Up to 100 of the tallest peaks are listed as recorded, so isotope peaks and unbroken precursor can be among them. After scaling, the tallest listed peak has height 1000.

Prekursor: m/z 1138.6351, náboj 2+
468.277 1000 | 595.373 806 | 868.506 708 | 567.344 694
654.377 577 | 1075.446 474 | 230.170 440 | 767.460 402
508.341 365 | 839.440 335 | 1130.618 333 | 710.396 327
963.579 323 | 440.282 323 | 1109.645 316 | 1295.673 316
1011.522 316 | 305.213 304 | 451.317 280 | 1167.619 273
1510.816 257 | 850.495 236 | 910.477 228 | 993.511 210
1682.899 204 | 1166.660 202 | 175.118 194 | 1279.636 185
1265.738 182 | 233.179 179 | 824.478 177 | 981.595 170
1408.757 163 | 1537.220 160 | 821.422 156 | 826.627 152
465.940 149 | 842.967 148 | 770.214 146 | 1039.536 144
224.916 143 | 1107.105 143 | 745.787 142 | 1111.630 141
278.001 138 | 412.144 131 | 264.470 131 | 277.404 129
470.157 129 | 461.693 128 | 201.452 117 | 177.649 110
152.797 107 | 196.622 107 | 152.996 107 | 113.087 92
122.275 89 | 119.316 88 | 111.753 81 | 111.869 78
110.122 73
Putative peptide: [+304.2071]-YVSLTIQGVTAEDSGK[+304.2071]
Est. probability: 99%
Elemental formula: C88[13C]14H168N20[15N]4O33
Monoisotopic mass: 2275.2557 Da
Bonds covered: 15 of 15
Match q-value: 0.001
Organism: Mus musculus
Stretches of unproven order: none
Peak assignments: y(1)+ = 451.32, y(2)+ = 508.34, y(3)+ = 595.37, y(4)+ = 710.40, y(5)+ = 839.44, y(6)+ = 910.48, y(7)+ = 1011.52, y(9)+ = 1167.62, y(10)+ = 1295.67, y(11)+ = 1408.76, b(1)+ = 468.28, b(2)+ = 567.34, b(3)+ = 654.38, b(4)+ = 767.46, b(5)+ = 868.51, b(6)+ = 981.60, b(7)+ = 1109.65, b(8)+ = 1166.66, b(9)+ = 1265.74, y(5)-H2O+ = 821.42, y(7)-H2O+ = 993.51, b(5)-H2O+ = 850.50, b(6)-H2O+ = 963.58, a(1)+ = 440.28, intact tag = 305.21

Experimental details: Organism of origin: Mus musculus. Conditions of this sample: strain: C57BL/6J; genotype: wild type; mixed in run: ages 6, 15, 24 and 30 months. Proteins were subjected to digestion with trypsin. Instrument used: Orbitrap Fusion Lumos.